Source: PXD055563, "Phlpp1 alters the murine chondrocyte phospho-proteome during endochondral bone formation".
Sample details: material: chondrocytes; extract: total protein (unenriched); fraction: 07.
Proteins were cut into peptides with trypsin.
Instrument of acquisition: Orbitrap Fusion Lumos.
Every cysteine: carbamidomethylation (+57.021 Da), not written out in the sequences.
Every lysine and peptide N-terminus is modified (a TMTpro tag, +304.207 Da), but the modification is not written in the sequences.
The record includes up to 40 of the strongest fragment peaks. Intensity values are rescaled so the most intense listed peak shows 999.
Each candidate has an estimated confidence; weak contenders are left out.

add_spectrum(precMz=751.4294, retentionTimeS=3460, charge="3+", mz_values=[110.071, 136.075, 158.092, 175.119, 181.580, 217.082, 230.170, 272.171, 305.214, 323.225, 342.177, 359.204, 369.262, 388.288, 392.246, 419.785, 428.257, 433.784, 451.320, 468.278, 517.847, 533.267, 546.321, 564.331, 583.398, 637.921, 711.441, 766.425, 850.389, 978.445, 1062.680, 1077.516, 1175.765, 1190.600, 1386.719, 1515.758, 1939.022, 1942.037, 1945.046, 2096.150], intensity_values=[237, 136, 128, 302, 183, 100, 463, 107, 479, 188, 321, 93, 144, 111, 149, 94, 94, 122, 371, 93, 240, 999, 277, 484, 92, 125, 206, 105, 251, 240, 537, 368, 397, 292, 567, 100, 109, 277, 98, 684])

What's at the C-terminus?
Arginine (R).

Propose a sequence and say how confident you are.
KEPVLVQTTDSSPSR [99%]

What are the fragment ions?
175.12  y1
359.20  y3
533.27  y5
850.39  y8
978.45  y9
1077.52  y10
1190.60  y11
1386.72  y13
1515.76  y14
369.26  b1^2
433.78  b2^2
1062.68  b4
1175.77  b5
637.92  b6^2
158.09  y1-NH3
342.18  y3-NH3
217.08  TD internal
305.21  tag ion

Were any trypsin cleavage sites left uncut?
1, located after K1.